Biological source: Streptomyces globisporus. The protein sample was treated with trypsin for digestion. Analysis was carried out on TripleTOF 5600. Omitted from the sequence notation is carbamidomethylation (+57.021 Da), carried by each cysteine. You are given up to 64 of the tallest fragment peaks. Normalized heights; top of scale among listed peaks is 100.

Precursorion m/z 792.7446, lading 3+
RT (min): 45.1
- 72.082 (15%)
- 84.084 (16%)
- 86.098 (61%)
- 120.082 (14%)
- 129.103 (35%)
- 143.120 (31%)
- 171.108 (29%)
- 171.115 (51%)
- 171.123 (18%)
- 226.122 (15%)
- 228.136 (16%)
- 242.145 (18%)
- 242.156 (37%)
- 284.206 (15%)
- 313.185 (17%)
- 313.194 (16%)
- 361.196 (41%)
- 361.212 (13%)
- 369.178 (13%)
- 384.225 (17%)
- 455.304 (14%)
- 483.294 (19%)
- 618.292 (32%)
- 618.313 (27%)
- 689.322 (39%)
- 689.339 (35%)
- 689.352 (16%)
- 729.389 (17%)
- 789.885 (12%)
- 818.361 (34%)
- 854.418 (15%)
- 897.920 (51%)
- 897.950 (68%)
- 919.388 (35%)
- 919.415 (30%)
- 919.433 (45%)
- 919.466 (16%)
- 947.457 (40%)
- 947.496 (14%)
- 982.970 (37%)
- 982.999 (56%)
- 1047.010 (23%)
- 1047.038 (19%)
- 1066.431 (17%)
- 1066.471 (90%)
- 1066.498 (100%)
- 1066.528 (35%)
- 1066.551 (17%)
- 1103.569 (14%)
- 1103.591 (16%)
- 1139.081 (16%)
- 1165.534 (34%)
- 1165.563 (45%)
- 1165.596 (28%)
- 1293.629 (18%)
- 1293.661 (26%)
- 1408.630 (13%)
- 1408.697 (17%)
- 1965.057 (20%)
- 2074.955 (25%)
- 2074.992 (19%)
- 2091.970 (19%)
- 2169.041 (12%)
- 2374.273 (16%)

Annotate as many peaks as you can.
  361.196 y2
  618.292 y5
  689.339 y6
  919.433 y8
  1066.498 y9
  1165.563 y10
  1293.661 y11
  1408.697 y12
  789.885 y14++
  854.418 y15++
  897.950 y16++
  947.457 y17++
  982.999 y18++
  1047.010 y19++
  1103.569 y20++
  1139.081 y21++
  171.115 b2
  483.294 b5
  2074.992 y19-H2O
  1066.551 b11-NH3
  143.120 a2
  313.185 int ALQ
  384.225 int ALQA
  72.082 V immonium
  86.098 L/I immonium
  120.082 F immonium

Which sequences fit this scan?
VALQAVSEGLDKVFTEAGAEWR
Estimated confidence: very strong, 99%
Other contenders: none

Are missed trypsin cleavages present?
1 found, after K12.